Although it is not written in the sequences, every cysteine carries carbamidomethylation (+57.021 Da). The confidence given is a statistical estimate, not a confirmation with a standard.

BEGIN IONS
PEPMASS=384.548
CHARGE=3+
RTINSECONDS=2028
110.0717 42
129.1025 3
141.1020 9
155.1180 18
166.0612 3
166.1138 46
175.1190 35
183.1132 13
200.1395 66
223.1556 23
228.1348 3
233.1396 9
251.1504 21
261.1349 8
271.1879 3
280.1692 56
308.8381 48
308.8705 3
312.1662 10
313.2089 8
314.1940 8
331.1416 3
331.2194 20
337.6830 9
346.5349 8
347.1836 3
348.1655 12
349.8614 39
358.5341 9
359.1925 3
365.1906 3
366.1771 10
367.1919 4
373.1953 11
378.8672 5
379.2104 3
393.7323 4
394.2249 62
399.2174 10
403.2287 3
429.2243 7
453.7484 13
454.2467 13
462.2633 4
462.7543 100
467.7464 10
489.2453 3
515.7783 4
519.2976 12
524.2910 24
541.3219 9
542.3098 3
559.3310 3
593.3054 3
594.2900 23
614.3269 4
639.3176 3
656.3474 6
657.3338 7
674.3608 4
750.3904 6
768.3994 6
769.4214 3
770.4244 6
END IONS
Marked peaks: 462.7543 = y7(2+), 200.1395 = a2, 394.2249 = y6(2+), 280.1692 = y4(2+), 308.8381 = y7(3+), 166.1138 = y2(2+), 110.0717 = imm(H), 175.1190 = y1, 223.1556 = internal-IH-CO, 251.1504 = internal-IH, 331.2194 = y2, 454.2467 = y7-H2O(2+) iso1, 453.7484 = y7-H2O(2+), 348.1655 = b3-NH3, 519.2976 = y8(2+), 366.1771 = internal-HLN(deam), 337.6830 = y5(2+), 541.3219 = y4-H2O, 313.2089 = y2-H2O, 346.5349 = y8(3+), 314.1940 = y2-NH3, 657.3338 = y5-NH3, 429.2243 = y3-NH3, 656.3474 = y5-H2O, 674.3608 = y5, 559.3310 = y4, 593.3054 = b5, 347.1836 = b3-H2O, 542.3098 = y4-NH3, 365.1906 = b3, 228.1348 = b2
ID: NIHLN(deam)LDRR (prob. 0.99)
Formula: C48H82N18O15
Calculated mass: 1150.6207 Da
Intensity explained: 71%
Bonds covered: 7 of 8
From protein: RNA-binding protein 8A (RBM8A, Q9Y5S9)
Position in protein: 101-109
Measured neutral mass: 1150.622 Da

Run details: Species sampled: Homo sapiens. The proteins underwent trypsin digestion. Fragmentation was done with HCD.